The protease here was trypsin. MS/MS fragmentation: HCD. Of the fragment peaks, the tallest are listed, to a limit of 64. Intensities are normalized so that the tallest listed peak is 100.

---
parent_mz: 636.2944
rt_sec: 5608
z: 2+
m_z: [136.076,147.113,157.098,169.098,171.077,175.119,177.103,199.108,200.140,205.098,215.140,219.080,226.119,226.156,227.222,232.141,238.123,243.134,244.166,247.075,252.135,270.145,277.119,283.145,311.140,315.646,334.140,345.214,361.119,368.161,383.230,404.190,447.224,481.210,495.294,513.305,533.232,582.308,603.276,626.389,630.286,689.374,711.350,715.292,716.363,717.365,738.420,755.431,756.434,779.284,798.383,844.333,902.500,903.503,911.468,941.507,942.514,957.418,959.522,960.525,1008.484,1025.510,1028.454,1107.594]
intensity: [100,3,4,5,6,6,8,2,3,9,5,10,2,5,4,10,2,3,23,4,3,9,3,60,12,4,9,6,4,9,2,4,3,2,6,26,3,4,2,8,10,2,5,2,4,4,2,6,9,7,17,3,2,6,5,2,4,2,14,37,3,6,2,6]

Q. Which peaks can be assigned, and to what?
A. 175.119 y1 +R; 582.308 y4 +YMI; 711.350 y5 +E; 798.383 y6 +S; 911.468 y7 +L; 1025.510 y8 +N; 247.075 b2 +DM; 361.119 b3 +N; 1008.484 y8-NH3; 219.080 a2; 136.076 immonium Y

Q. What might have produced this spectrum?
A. DMNLSEYMIR
Confidence: very high, 99%
Likely interfering peptide: YFGFELPATPK (2+, m/z 635.33): 147.113 y1; 244.166 y2; 311.140 b2; 345.214 y3; 368.161 b3; 513.305 y5; 626.389 y6; 755.431 y7; 902.500 y8; 959.522 y9